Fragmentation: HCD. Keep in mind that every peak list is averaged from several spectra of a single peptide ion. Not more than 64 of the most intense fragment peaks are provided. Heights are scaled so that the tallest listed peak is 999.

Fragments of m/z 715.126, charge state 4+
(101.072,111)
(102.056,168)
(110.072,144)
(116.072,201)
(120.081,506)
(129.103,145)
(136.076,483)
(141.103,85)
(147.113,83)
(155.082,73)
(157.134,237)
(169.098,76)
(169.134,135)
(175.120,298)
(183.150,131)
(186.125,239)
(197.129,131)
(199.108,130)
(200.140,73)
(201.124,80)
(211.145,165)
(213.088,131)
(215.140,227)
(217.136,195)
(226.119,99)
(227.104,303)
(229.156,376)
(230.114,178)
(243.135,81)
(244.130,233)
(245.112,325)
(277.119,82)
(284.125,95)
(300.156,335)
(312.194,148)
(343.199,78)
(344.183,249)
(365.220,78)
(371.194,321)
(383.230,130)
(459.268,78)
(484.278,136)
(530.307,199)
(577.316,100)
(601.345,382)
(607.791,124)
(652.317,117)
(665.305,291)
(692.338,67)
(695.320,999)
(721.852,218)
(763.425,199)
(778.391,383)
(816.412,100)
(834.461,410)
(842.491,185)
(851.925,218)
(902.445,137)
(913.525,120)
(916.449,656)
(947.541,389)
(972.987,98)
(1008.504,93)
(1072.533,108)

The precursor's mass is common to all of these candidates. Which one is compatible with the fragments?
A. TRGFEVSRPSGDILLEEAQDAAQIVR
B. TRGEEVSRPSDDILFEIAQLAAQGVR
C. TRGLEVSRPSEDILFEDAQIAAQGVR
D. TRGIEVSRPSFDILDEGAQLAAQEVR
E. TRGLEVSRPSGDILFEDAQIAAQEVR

It is B, TRGEEVSRPSDDILFEIAQLAAQGVR.

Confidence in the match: 0.99
Peak labels: 916.45 is b16(2+) | 120.08 is immonium F | 778.39 is b14(2+) | 601.35 is y6 | 175.12 is y1 | 665.31 is b12(2+) | 721.85 is b13(2+) | 851.93 is b15(2+) | 530.31 is y5 | 842.49 is y8 | 102.06 is immonium E | 607.79 is b11(2+) | 913.53 is y9 | 101.07 is immonium Q | 1072.53 is b19(2+) | 972.99 is b17(2+) | 1008.50 is b18(2+) | 459.27 is y4